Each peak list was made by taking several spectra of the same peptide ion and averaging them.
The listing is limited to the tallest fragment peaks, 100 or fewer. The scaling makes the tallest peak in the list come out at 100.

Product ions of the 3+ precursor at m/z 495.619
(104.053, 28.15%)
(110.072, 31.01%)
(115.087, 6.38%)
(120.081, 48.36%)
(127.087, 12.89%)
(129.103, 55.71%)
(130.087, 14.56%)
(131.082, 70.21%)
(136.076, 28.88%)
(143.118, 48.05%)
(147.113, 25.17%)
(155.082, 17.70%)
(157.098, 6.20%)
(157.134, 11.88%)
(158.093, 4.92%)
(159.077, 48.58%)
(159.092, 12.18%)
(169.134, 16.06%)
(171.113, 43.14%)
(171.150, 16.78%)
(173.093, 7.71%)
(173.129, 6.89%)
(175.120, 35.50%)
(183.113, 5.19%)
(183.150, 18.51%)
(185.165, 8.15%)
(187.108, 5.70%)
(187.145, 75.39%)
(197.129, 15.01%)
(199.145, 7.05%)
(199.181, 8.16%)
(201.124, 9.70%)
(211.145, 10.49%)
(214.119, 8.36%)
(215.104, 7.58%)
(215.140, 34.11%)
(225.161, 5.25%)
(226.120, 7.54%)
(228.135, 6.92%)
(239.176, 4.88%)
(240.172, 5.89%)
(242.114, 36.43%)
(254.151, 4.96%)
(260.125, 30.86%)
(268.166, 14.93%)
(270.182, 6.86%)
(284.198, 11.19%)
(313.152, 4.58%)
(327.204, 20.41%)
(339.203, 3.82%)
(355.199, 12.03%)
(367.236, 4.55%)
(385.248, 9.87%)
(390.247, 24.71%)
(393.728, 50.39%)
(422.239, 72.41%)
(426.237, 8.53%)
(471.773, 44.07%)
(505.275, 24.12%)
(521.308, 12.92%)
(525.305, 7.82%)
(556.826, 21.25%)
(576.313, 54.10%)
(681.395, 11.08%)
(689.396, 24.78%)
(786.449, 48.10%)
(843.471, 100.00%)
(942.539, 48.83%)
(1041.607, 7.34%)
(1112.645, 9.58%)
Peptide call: SATIAVVGPLADSKR
Match confidence: very high, 99%
Modified residues: none; Monoisotopic mass: 1483.8358 Da
Peak annotations: 127.087 int. GP-28, 129.103 int. VG-28, 131.082 a2, 143.118 int. AV-28, 155.082 int. GP, 157.098 int. VG, 158.093 y1-17, 159.077 b2, 171.113 int. AV, 171.150 int. VV-28, 173.093 int. AT, 175.120 y1, 183.150 int. PL-28, 187.145 int. TI-28, 197.129 int. TI-18, 199.145 int. VV, 211.145 int. PL, 215.140 int. TI, 242.114 b3-18, 254.151 int. VGP, 260.125 b3, 268.166 int. GPL, 270.182 int. AVV, 284.198 int. IAV, 327.204 int. AVVG, 339.203 int. GPLA, 355.199 b4-18, 367.236 int. VGPL, 385.248 int. TIAV, 390.247 y3, 393.728 y7^2, 422.239 y8^2, 426.237 b5-18, 471.773 y9^2, 505.275 y4, 521.308 y10^2, 525.305 b6-18, 556.826 y11^2, 576.313 y5, 681.395 b8-18, 689.396 y6, 786.449 y7, 843.471 y8, 942.539 y9, 1041.607 y10, 1112.645 y11

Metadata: Biological source: Escherichia coli. MS/MS fragmentation: HCD.